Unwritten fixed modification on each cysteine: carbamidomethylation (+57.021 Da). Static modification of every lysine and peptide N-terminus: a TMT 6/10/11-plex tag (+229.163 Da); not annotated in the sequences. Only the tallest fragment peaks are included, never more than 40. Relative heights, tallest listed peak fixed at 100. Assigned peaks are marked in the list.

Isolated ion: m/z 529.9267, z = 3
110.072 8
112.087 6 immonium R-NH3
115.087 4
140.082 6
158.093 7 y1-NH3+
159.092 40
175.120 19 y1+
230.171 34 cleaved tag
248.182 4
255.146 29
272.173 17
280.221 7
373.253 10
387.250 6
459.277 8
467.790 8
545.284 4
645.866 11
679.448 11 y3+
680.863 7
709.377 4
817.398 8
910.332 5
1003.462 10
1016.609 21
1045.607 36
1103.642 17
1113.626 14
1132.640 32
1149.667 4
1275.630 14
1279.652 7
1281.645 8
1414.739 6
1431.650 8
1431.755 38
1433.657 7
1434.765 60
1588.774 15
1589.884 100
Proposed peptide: DCCEDFKR
Estimated confidence: fairly confident, 90%
Other candidates: none found
Calculated mass: 1586.7587 Da
Bonds covered: 2 of 7
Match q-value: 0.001
Measured neutral mass: 1586.758 Da
Residues the ladder does not order: D1-D5, F6-K7

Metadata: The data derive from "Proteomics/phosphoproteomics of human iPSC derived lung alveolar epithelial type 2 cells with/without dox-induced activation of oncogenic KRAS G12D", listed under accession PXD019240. The origin of the sample is Homo sapiens. Conditions of this sample: strain: iPSC line with NKX2-1 GFP and SFTPC tdTomato reporters; material: iPSC-derived alveolar epithelial type 2 cells; genotype: doxycycline-inducible KRAS G12D in AAVS1; extract: whole proteome; tmt mix: doxycycline vs vehicle. Proteolysis: trypsin. What were the spectra measured on? Q Exactive HF-X. Fragments with a clear isotope pattern were recalculated as singly charged ions.